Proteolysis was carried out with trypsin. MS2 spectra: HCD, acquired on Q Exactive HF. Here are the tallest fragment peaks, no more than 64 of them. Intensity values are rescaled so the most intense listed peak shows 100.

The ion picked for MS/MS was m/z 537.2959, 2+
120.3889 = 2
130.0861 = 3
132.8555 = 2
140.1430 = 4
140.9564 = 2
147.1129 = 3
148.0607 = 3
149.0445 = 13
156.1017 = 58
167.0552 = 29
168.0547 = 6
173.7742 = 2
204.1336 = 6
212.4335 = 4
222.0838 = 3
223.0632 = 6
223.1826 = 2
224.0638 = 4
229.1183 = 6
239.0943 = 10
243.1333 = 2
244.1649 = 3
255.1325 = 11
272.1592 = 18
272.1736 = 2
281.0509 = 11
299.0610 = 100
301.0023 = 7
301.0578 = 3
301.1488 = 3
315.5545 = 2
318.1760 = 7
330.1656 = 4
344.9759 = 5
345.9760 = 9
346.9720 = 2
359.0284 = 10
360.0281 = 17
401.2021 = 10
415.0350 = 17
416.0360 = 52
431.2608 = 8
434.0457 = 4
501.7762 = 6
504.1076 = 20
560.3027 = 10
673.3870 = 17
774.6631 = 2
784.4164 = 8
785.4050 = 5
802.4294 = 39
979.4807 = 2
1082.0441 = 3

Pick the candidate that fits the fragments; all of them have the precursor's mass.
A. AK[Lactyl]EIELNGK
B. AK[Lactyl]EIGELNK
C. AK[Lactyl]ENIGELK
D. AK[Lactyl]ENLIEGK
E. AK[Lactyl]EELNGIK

A, sequence AK[Lactyl]EIELNGK. Ion matches (b and y): 10 for A, 7 for B, 6 for C, 7 for D and 7 for E.

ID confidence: 90%
Assignments:
130.0861  y1-NH3+
147.1129  y1+
204.1336  y2+
244.1649  a2+
255.1325  b2-NH3+
272.1592  b2+
301.1488  y3-NH3+
318.1760  y3+
401.2021  b3+
431.2608  y4+
501.7762  y8++
560.3027  y5+
673.3870  y6+
784.4164  y7-H2O+
785.4050  y7-NH3+
802.4294  y7+